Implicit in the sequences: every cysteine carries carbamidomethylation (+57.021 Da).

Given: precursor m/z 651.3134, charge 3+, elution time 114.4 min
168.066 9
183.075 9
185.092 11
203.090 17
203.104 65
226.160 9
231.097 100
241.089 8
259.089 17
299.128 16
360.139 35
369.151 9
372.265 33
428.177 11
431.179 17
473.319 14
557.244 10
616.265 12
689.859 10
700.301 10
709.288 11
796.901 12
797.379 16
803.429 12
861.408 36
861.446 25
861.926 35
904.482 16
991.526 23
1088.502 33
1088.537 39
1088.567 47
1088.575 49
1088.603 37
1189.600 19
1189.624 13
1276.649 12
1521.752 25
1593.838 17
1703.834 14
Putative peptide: TEEAGSTSTPSTSNETPKK
Assignment confidence: 0.99
Modified residues: none | Elemental formula: C78H130N22O36 | Theoretical neutral mass: 1950.9018 Da | Share of listed intensity explained: 56% | Backbone bonds with an ion: 11 of 18 | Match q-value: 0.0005 | Order not fixed by the main ion series: T1-E2, G5-T7, S13-E15, P17-K19
Peak labels:
y_3: 372.265
y_4: 473.319
y_7: 803.429
y_8: 904.482
y_9: 991.526
y_10: 1088.567
y_11: 1189.600
y_12: 1276.649
y_15: 1521.752
y_16(2+): 796.901
y_17(2+): 861.408
b_2: 231.097
b_3: 360.139
b_4: 431.179
y_17-H2O: 1703.834
a_2: 203.104
PS internal: 185.092
PK internal: 226.160
PSTSNE internal: 616.265

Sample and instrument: The sample under study is from Xenopus laevis. Protease: trypsin.